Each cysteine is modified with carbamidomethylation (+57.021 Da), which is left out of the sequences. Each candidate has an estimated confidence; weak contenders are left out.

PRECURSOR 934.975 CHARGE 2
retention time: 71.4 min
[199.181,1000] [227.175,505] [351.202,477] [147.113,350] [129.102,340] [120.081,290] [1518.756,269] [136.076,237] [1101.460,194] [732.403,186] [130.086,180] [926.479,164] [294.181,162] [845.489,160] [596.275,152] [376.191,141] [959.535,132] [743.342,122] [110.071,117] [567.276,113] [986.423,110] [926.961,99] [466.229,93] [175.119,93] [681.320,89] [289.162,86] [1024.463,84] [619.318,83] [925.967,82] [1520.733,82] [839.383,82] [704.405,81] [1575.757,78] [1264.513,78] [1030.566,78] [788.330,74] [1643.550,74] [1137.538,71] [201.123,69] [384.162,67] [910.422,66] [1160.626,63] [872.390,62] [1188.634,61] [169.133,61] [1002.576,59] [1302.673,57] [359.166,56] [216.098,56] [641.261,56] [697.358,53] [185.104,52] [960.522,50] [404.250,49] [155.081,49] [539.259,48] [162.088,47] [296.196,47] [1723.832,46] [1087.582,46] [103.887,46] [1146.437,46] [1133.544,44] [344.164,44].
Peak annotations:
- 147.113: y1
- 294.181: y2
- 351.202: y3
- 466.229: y4
- 567.276: y5
- 681.320: y6
- 839.383: y8
- 910.422: y9
- 1024.463: y10
- 1137.538: y11
- 185.104: b1
- 619.318: b5
- 732.403: b6
- 845.489: b7
- 959.535: b8
- 1030.566: b9
- 1087.582: b10
- 1188.634: b11
- 1302.673: b12
- 1518.756: b14
- 1575.757: b15
- 129.102: y1-H2O
- 130.086: y1-NH3
- 704.405: a6
- 1002.576: a9
- 925.967: parent-H2O++
- 199.181: int. IL-CO
- 216.098: int. TN
- 227.175: int. IL
- 120.081: imm F
- 136.076: imm Y
Match: (+27.99)-RVYATILNAGTNTDGFK - 65%
Observed mass: 1867.935 Da

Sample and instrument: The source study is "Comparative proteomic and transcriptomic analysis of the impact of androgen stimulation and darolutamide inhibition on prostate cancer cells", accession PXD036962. Sample origin: Homo sapiens. VCaP cells lysed in 5% SDS, trypsin digestion (S-trap), high-pH reverse phase fractionation into 6 fractions, 2 h nanoLC-MS/MS on Q Exactive Plus, label-free quantification with MaxQuant. Sample conditions: strain: VCaP; material: prostate cancer cell line. Protease: trypsin. Instrument: Q Exactive Plus (fragmentation by HCD).